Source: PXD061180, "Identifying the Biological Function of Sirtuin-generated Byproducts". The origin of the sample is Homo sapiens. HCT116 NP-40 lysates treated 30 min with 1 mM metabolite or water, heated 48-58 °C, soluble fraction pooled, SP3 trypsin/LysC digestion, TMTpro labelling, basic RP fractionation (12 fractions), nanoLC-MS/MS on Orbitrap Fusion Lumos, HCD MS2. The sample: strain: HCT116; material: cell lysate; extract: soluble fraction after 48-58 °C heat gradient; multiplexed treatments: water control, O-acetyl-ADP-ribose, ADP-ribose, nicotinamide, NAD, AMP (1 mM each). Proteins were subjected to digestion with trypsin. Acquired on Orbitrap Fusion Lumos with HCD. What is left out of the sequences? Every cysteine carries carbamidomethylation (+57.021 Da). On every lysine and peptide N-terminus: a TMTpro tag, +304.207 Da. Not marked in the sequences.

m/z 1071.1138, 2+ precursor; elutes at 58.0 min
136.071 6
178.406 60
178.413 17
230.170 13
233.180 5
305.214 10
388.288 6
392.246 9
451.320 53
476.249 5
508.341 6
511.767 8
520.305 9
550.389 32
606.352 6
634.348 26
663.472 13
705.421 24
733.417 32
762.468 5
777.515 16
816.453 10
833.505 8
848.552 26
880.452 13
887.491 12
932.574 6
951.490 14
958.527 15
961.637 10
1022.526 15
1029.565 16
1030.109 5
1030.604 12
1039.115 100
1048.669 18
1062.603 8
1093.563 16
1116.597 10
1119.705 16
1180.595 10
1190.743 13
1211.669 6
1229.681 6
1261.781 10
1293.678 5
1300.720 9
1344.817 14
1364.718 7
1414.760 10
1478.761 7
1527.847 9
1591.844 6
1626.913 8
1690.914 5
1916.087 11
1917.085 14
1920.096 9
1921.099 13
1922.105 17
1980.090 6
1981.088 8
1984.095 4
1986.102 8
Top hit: SQNVM(+15.99)AAASIANIVK [99%]
Chemical formula: C80[13C]14H163N21[15N]4O28S | Cleavages seen: 14 of 14 | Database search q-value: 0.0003 | Protein: T-complex protein 1 subunit alpha (TCP1, P17987) | Location: 19-33 | Protein's organism: Homo sapiens | Precursor neutral mass: 2140.213 Da | Stretches of unproven order: none
Fragment annotation: 451.32 y_1+, 550.39 y_2+, 663.47 y_3+, 777.52 y_4+, 848.55 y_5+, 961.64 y_6+, 1048.67 y_7+, 1119.71 y_8+, 1190.74 y_9+, 1261.78 y_10+, 392.25 b_1+, 520.31 b_2+, 634.35 b_3+, 733.42 b_4+, 880.45 b_5+, 951.49 b_6+, 1022.53 b_7+, 1093.56 b_8+, 1180.60 b_9+, 1293.68 b_10+, 1364.72 b_11+, 1478.76 b_12+, 1591.84 b_13+, 1690.91 b_14+, 1344.82 y_11-CH4SO+, 816.45 b_5-CH4SO+, 887.49 b_6-CH4SO+, 958.53 b_7-CH4SO+, 1029.57 b_8-CH4SO+, 1116.60 b_9-CH4SO+, 1229.68 b_10-CH4SO+, 1300.72 b_11-CH4SO+, 1414.76 b_12-CH4SO+, 1527.85 b_13-CH4SO+, 1626.91 b_14-CH4SO+, 606.35 a_3+, 705.42 a_4+, 1039.12 parent-CH4SO++, 1062.60 parent-NH3++, 305.21 cleaved tag